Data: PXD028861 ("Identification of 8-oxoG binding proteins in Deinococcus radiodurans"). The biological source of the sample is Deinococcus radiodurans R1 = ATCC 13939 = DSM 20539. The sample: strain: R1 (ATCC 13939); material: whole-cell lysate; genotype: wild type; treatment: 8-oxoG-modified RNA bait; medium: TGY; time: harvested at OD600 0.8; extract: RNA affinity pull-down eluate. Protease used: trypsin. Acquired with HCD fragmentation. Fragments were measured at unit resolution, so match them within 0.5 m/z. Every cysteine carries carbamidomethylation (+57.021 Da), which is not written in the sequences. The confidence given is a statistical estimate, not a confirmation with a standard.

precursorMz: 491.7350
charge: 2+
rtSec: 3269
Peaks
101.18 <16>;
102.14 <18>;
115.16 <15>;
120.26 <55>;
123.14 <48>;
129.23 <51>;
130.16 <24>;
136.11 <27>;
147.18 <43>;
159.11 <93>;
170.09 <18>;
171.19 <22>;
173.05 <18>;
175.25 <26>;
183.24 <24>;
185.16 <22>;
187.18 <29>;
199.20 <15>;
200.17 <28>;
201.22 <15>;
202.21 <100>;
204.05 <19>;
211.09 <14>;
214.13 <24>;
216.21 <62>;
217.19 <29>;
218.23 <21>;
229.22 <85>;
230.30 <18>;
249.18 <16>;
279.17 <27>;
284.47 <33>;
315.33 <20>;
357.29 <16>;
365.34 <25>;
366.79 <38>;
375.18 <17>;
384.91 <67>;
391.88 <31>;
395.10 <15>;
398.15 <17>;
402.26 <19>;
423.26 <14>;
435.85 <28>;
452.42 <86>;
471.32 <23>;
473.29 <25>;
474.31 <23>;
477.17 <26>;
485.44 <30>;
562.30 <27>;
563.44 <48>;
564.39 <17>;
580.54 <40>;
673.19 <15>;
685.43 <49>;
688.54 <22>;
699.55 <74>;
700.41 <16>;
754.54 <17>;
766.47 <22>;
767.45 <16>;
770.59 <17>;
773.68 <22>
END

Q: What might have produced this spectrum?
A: ESWQSFAK
Estimated probability: 99%
Not ruled out: nothing close

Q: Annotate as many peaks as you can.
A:
147.18,y1
365.34,y3
452.42,y4
580.54,y5
766.47,y6
129.23,y1-18
199.20,b2-18
102.14,a1
375.18,a3
200.17,y2-18 or b2-17
120.26,imm F
159.11,imm W

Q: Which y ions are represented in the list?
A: y1, y3, y4, y5 and y6.

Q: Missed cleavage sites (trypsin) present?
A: Missed sites: 0.